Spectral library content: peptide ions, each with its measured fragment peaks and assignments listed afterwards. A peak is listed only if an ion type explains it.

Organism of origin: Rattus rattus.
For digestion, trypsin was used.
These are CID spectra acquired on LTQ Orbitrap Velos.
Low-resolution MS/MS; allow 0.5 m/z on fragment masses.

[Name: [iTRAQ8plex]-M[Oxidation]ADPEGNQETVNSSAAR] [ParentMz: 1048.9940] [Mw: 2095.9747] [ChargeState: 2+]
1) 452.3 ... 38 b1+
2) 491.3 ... 17 y5+
3) 495.3 ... 10 a2+
4) 523.3 ... 19 b2+
5) 588.3 ... 10 y6-NH3+
6) 605.4 ... 42 y6+
7) 638.4 ... 295 b3+
8) 639.3 ... 47 b3+ M+1
9) 704.4 ... 24 y7+
10) 805.5 ... 65 y8+
11) 806.6 ... 15 y8+ M+1
12) 864.5 ... 29 b5+
13) 934.6 ... 29 y9+
14) 1062.6 ... 20 y10+
15) 1233.6 ... 143 y12+
16) 1234.6 ... 60 y12+ M+1
17) 1292.6 ... 15 b9+
18) 1293.6 ... 12 b9+ M+1
19) 1441.7 ... 45 y14-H2O+
20) 1442.7 ... 67 y14-NH3+
21) 1443.7 ... 35 y14-NH3+ M+1
22) 1459.7 ... 999 y14+
23) 1460.7 ... 605 y14+ M+1
24) 1492.7 ... 10 b11+
25) 1557.8 ... 16 y15-NH3+
26) 1574.7 ... 40 y15+
27) 1575.7 ... 23 y15+ M+1
28) 1645.7 ... 68 y16+
29) 1646.7 ... 39 y16+ M+1
Certainty: 0.99